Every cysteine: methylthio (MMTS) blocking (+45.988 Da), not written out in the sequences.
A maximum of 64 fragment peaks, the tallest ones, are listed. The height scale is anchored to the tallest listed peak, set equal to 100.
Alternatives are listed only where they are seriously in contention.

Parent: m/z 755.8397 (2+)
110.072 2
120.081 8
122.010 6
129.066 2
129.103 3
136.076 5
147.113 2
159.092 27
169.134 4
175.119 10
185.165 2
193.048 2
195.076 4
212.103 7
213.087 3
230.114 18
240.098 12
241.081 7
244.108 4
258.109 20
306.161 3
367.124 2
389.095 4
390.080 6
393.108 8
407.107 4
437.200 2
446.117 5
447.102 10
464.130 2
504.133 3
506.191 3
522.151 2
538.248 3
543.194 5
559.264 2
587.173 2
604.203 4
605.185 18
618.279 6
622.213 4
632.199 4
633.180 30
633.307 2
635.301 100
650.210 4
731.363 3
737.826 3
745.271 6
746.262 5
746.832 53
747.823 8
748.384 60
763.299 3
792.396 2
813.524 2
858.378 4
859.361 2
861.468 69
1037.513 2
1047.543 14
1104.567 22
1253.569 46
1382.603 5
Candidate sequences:
- QECGWLLPTMMR: 99%
Molecular formula: C64H103N17O17S4; Mass error: +3.2 ppm; Bond coverage: 11 of 11; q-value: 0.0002; Neutral mass: 1509.665 Da
Labelled peaks:
159.092: immonium W
175.119: y1
230.114: a2
240.098: b2-H2O
241.081: b2-NH3
244.108: internal GW
258.109: b2
306.161: y2
389.095: b3-H2O
390.080: b3-NH3
393.108: internal CGW
407.107: b3
437.200: y3
446.117: b4-H2O
447.102: b4-NH3
464.130: b4
506.191: internal CGWL
522.151: internal ECGW
538.248: y4
618.279: y5-NH3
622.213: a5
632.199: b5-H2O
633.180: b5-NH3
635.301: y5
650.210: b5
731.363: y6-NH3
746.262: b6-NH3
746.832: p-H2O²⁺
748.384: y6
763.299: b6
861.468: y7
1047.543: y8
1104.567: y9
1253.569: y10
1382.603: y11

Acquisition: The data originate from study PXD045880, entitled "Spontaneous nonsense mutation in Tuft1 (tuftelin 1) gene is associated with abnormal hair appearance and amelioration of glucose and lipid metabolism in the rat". The sample originates from Rattus norvegicus. Sample conditions: strain: BXH6 recombinant inbred; material: liver; genotype: Tuft1 nonsense mutant. Cleavage enzyme: trypsin. Fragmentation was carried out by HCD, with Orbitrap Exploris 480 as the instrument.